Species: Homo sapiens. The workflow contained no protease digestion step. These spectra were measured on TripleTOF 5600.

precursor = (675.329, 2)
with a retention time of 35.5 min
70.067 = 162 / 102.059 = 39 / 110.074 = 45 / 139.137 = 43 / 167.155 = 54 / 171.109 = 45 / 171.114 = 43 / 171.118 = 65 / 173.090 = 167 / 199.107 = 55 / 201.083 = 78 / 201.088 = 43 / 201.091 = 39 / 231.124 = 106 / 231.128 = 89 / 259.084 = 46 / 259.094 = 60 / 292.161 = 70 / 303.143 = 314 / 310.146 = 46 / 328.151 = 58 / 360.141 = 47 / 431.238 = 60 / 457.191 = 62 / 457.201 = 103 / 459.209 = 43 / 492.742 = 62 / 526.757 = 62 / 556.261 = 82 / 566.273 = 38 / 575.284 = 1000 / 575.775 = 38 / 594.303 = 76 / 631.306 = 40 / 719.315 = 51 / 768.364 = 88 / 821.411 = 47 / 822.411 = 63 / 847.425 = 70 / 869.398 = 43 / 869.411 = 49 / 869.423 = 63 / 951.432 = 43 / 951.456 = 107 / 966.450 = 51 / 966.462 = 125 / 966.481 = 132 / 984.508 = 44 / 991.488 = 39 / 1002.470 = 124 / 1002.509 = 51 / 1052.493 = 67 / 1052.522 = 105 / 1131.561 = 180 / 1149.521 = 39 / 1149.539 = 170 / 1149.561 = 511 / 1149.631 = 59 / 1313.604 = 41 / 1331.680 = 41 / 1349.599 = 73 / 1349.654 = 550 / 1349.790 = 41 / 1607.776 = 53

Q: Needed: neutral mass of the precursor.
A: The calculation (m/z − 1.00728) × 2 returns 1348.643 Da.

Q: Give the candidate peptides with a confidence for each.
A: AEPTEEVYKHF
Certainty: almost certain

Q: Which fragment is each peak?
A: 303.143 = y2, 431.238 = y3, 594.303 = y4, 822.411 = y6, 951.456 = y7, 1052.493 = y8, 526.757 = y8^2+, 1149.561 = y9, 575.284 = y9^2+, 201.088 = b2, 1131.561 = y9-18, 566.273 = y9-18^2+, 173.090 = a2, 171.114 = internal PT-28, 199.107 = internal PT, 259.094 = internal EE, 328.151 = internal EPT, 360.141 = internal TEE, 457.191 = internal EPTE, 459.209 = internal TEEV, 556.261 = internal PTEEV, 70.067 = imm. P, 110.074 = imm. H

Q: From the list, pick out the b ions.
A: b2.

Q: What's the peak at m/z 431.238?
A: m/z 431.238 = y3; the last 3 residues (KHF), charge 1+.

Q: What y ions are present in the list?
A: y2, y3, y4, y6, y7, y8 and y9.